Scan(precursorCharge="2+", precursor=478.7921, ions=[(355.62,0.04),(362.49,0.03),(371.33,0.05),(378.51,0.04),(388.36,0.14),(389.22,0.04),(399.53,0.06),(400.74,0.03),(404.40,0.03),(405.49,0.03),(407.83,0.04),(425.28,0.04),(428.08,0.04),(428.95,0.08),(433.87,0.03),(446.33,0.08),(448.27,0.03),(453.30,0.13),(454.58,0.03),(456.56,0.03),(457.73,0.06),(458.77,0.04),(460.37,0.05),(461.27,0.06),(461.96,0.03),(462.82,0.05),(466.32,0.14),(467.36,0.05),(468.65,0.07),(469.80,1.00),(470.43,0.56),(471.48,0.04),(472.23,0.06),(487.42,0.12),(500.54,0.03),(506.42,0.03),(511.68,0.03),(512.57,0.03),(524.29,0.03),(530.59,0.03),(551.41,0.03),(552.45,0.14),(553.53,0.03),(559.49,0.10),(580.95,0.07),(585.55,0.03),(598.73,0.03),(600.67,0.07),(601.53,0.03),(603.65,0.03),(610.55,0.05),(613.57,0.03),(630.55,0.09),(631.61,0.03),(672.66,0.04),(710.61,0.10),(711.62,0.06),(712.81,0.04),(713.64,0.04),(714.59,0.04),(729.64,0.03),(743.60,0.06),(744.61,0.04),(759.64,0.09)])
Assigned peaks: y3 +QLK at 388.36, y4 +V at 487.42, y6 +LL at 713.64, b4-NH3 at 453.30, b5-H2O at 551.41, b5-NH3 at 552.45, precursor-H2O²⁺ at 469.80, y3 iso1 at 389.22, b5-NH3 iso1 at 553.53
Peptide call: QDLLVQLK
Estimated probability: 85%
Runners-up: anything else (15%)
Modified residues: none; Molecular formula: C43H77N11O13; Calculated monoisotopic mass: 955.5702 Da; Share of listed intensity explained: 35%; Precursor neutral mass: 955.570 Da

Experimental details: The sample was obtained from Selaginella moellendorffii. Recorded for this sample: run type: fraction series; material: green tissue; extract: native protein extract, size exclusion chromatography; fraction: SEC fraction 20. Peptides were produced with trypsin as the protease. Tandem mass spectra were obtained on Orbitrap Fusion Lumos. Fragment masses are of low resolution, good to about 0.5 m/z.